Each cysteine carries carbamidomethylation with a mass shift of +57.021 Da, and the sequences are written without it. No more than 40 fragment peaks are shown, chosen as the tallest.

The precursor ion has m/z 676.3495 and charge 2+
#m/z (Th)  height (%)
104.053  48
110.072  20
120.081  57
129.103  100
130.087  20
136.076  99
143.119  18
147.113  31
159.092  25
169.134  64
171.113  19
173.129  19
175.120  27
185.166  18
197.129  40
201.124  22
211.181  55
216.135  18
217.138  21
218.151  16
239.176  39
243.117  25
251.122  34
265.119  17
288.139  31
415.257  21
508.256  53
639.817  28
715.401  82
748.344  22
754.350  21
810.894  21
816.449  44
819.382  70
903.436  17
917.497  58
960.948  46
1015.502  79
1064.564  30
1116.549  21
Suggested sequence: GVMFTTPSDVVAK
P(correct): 99%
Mods: none
Formula: C60H98N14O19S
Bonds covered: 6 of 12
Fragment matches: 147.113 -> y1+ | 218.151 -> y2+ | 715.401 -> y7+ | 816.449 -> y8+ | 917.497 -> y9+ | 1064.564 -> y10+ | 288.139 -> b3+ | 130.087 -> y1-NH3+ | 201.124 -> y2-NH3+ | 1116.549 -> b11-H2O+ | 129.103 -> a2+ | 104.053 -> imm(M) | 120.081 -> imm(F)

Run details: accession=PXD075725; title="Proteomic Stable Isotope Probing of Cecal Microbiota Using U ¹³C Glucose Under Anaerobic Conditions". Recorded for this sample: organism: mouse cecal microbiota; treatment: 100% U-13C glucose labelling; medium: deoxygenated M9 medium with 0.3 g/L sodium thioglycolate; setting: anaerobic incubation. Proteins were proteolysed with trypsin. Peptides were fragmented with HCD and the spectra were recorded on Orbitrap Fusion Lumos.